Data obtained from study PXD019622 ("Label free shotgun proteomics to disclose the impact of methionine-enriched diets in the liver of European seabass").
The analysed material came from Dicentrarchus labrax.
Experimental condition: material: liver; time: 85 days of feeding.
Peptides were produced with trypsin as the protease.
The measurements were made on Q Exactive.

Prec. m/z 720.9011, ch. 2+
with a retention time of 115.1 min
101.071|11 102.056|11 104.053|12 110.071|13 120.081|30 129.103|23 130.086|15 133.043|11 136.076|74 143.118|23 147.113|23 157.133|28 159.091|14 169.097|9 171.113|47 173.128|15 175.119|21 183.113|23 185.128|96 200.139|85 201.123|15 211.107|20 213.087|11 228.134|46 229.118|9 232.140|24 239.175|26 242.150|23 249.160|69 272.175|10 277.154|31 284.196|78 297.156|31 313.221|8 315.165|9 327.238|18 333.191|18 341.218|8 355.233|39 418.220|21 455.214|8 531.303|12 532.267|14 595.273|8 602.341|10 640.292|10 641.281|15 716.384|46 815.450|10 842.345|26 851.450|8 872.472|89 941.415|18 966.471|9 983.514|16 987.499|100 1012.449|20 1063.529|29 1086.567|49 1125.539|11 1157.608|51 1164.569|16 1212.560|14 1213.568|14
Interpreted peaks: {"y9": 987.499, "b2": 185.128, "y8": 872.472, "b3": 284.196, "y11": 1157.608, "y10": 1086.567, "internal AV": 171.113, "y6": 716.384, "b4": 355.233, "a2": 157.133, "y2": 232.140, "internal AV-CO": 143.118, "internal AVA": 242.150, "y1": 175.119, "y3": 418.220, "a4": 327.238, "imm W": 159.091, "y4": 531.303, "y5": 602.341, "y7": 815.450, "internal AVAV": 341.218}
Match: LAVAVDGVNALWGR
Probability: 0.99
PTMs: none
Molecular formula: C65H105N19O18
Theoretical neutral mass: 1439.7885 Da
Error: -0.6 ppm
Intensity explained: 47%
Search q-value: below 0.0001
From protein: Small ribosomal subunit protein mS29 (dap3, A0A8P4GBG2)
Protein positions: 275-288
Organism: Dicentrarchus labrax
Precursor neutral mass: 1439.788 Da
Probably mixed in: YITPDELADLYK [z=2] - y1 147.113, b2 277.154, y7 851.450, y8 966.471, y9 1063.529, y10 1164.569